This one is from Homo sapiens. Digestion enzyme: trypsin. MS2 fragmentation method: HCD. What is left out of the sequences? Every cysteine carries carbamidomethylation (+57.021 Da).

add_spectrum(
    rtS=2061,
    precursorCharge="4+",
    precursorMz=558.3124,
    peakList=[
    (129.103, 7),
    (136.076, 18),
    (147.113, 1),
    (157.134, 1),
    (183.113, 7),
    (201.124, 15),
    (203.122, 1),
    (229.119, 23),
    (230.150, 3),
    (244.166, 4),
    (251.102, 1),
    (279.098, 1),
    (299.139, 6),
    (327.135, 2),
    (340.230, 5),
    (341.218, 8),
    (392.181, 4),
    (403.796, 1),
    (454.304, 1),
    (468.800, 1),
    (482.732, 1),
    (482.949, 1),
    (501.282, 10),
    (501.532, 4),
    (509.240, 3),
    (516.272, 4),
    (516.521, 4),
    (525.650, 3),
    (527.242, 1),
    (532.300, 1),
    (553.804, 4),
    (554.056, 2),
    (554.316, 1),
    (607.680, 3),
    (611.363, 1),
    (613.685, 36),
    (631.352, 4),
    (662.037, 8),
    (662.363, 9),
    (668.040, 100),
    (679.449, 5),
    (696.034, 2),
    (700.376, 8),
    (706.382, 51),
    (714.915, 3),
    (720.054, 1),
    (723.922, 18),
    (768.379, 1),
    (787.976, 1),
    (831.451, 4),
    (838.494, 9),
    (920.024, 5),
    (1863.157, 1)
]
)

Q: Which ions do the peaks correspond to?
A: y1+ +K (147.11); y2+ +P (244.17); y3+ +P (341.22); y4+ +L (454.30); y6+ +PK (679.45); y6++ (340.23); y8++ +KE (468.80); y11++ +GLD (611.36); y13++ +PQ (723.92); y13+++ (482.95); y14++ +K (787.98); y14+++ (525.65); y15++ +T (838.49); y16++ +Y (920.02); y16+++ (613.69); y17+++ +Y (668.04); y17++++ (501.28); y18+++ +D (706.38); b2+ +LD (229.12); b3+ +Y (392.18); y1-H2O+ (129.10); y13-H2O++ (714.92); a2+ (201.12); precursor-H2O++++ (553.80); precursor-NH3++++ (554.06); internal-TK (230.15); internal-DY-CO (251.10); internal-DY (279.10); internal-YY-CO (299.14); internal-YY (327.14); Imm-Y (136.08); y17++++ 13C (501.53)

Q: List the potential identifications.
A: LDYYTKPQGLDKEPKLPPK, 0.90